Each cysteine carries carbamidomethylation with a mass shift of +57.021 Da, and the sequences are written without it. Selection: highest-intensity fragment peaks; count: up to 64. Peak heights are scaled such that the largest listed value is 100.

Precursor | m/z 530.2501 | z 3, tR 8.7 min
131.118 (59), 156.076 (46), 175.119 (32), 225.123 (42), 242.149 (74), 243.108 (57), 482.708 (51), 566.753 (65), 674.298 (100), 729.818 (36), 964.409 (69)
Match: IQAGSPAPEKHDDSH
Reliability: probable, 90%
Molecular formula: C66H101N21O25
Calculated monoisotopic mass: 1587.7277 Da
Mass error: +0.5 ppm
Bonds covered: 5 of 14
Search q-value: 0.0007
Observed mass: 1587.728 Da
Order taken from the database: I1-Q2, A3-S5, P6-A7, P8-D13
Fragment matches: 674.298: y13++, 242.149: b2, 964.409: y8, 566.753: y10++, 243.108: y2, 482.708: y8++, 156.076: y1, 225.123: b2-NH3, 729.818: y14-NH3++

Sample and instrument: Sample details: material: biological traces on historical clothing; extract: SDS-PAGE single band, trypsin digest. Enzyme used for proteolysis: trypsin. The spectra were recorded on Orbitrap Astral.